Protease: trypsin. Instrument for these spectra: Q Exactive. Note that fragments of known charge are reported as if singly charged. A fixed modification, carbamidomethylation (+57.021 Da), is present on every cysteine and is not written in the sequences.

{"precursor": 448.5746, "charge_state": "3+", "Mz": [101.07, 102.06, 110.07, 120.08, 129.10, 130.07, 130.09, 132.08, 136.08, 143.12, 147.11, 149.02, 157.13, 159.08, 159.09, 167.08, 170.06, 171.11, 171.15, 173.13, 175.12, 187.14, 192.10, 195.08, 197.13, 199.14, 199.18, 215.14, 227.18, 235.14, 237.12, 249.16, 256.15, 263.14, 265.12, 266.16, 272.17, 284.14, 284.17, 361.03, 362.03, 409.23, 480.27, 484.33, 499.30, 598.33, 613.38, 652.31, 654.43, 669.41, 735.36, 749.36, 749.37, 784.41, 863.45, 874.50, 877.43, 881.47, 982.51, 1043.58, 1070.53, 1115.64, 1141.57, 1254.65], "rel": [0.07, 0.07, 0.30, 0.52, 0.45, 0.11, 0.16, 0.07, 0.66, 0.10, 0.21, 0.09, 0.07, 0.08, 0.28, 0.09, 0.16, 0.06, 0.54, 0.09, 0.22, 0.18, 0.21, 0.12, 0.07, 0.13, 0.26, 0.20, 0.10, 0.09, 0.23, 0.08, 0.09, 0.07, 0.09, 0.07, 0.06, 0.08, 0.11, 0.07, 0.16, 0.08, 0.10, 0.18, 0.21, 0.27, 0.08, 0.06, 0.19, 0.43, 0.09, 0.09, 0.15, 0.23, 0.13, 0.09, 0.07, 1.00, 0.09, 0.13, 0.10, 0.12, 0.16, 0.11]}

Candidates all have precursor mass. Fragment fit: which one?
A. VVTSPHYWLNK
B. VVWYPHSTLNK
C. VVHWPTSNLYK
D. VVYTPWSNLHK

D - VVYTPWSNLHK.

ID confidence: 99%
Identified fragments: [(147.11, "y1"), (284.17, "y2"), (598.33, "y5"), (784.41, "y6"), (881.47, "y7"), (982.51, "y8"), (199.14, "b2"), (129.10, "y1-H2O"), (130.09, "y1-NH3"), (266.16, "y2-H2O"), (863.45, "y7-H2O"), (171.15, "a2"), (735.36, "internal PWSNLH"), (110.07, "immonium H"), (136.08, "immonium Y"), (159.09, "immonium W")]